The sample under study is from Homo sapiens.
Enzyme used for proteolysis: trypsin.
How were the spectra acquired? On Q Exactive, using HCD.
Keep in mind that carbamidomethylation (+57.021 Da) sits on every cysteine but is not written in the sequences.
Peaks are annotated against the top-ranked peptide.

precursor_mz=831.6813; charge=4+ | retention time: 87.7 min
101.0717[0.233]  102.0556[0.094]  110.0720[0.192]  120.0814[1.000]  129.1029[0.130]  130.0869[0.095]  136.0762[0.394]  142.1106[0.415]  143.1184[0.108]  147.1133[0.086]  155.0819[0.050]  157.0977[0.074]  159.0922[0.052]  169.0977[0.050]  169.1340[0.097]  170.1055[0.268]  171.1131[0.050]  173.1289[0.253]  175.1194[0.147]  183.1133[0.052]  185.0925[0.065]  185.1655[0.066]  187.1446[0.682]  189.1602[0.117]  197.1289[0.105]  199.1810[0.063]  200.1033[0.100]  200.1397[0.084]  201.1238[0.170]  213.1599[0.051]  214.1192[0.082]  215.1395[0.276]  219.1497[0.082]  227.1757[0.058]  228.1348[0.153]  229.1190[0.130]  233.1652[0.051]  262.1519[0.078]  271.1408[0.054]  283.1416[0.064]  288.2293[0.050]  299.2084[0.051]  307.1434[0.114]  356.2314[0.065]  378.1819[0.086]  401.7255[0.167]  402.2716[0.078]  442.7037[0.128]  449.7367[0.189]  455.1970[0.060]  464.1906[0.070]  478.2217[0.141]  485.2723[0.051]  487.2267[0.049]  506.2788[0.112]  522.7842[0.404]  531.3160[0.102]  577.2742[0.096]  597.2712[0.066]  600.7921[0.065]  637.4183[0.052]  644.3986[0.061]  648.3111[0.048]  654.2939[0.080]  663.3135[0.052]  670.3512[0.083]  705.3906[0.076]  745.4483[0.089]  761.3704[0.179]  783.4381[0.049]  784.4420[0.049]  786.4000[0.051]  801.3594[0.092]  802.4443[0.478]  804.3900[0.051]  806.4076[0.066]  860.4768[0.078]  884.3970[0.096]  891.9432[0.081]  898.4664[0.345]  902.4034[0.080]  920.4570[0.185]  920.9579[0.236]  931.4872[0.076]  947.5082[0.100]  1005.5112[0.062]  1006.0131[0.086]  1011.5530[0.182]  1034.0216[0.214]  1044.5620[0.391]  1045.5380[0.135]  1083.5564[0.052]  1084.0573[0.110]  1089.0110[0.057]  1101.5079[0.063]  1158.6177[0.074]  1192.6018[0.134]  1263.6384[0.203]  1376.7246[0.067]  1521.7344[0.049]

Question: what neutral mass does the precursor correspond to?
The calculation (m/z − 1.00728) × 4 returns 3322.696 Da.

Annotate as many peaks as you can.
y1 (175.12), y2 (262.15), y7 (705.39), y8 (802.44), y8²⁺ (401.73), y9 (931.49), y10 (1045.54), y11 (1192.60), y12 (1263.64), y13 (1376.72), y17²⁺ (891.94), y18²⁺ (920.46), y20²⁺ (1005.51), y21²⁺ (1034.02), y22²⁺ (1083.56), b2 (356.23), b3 (485.27), b6 (670.35), b7 (783.44), b8 (898.47), b8²⁺ (449.74), b9 (1011.55), b9²⁺ (506.28), b10 (1158.62), y8-H2O (784.44), b2-NH3²⁺ (170.11), int VGG (214.12), int GGI (228.13), immonium E (102.06), immonium H (110.07), immonium F (120.08), y18²⁺ iso1 (920.96), y20²⁺ iso1 (1006.01), y22²⁺ iso1 (1084.06)

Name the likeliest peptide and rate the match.
IK[+114.0429]EAGGIDLFVGGIGPDGHIAFNEPGSSLVSR
Confidence: 0.99

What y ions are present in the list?
y1, y2, y7, y8, y9, y10, y11, y12, y13, y17, y18, y20, y21 and y22.

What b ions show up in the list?
b2, b3, b6, b7, b8, b9 and b10.